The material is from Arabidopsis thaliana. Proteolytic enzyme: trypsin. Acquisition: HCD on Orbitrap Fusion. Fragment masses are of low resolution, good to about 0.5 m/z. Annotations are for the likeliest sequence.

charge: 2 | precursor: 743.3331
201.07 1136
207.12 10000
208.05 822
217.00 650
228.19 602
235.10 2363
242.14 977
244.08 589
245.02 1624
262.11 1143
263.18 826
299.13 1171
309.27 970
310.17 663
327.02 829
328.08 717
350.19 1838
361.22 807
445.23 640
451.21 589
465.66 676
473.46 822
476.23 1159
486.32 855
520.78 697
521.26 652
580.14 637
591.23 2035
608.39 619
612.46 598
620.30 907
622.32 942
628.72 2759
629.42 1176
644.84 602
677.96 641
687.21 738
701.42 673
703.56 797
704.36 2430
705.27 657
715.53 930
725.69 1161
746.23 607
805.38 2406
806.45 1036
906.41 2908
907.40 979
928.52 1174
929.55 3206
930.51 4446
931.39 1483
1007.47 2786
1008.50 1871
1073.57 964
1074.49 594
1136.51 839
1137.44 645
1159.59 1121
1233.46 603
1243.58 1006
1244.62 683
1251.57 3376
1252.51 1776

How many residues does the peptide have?
It contains 13 residues.

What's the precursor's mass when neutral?
With 1.00728 as the proton mass, (m/z − 1.00728) × 2 = 1484.652 Da.

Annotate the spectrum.
a2 (207.12); y11 (1251.57); y8 (906.41); y9 (1007.47); y6 (704.36); y7 (805.38); b2 (235.10); y5 (591.23); y9 M+1 (1008.50); b3 (350.19); y11 M+1 (1252.51); y2-NH3 (245.02); y4 (476.23); y2 (262.11); y7 M+1 (806.45); y8 M+1 (907.40); y10 (1136.51); y3 (361.22); y6 M+1 (705.27); b2-H2O (217.00); y10 M+1 (1137.44); b5 (580.14); y11-H2O (1233.46); a4 (451.21); y2-H2O (244.08)

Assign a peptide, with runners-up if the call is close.
SFDETTTLDDVDK (prob. 0.99)

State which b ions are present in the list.
b2, b3 and b5.

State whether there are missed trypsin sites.
There are none.

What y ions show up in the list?
y2, y3, y4, y5, y6, y7, y8, y9, y10 and y11.

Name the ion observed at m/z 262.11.
The identity of the m/z 262.11 peak is y2: the last 2 residues (DK), charge 1+.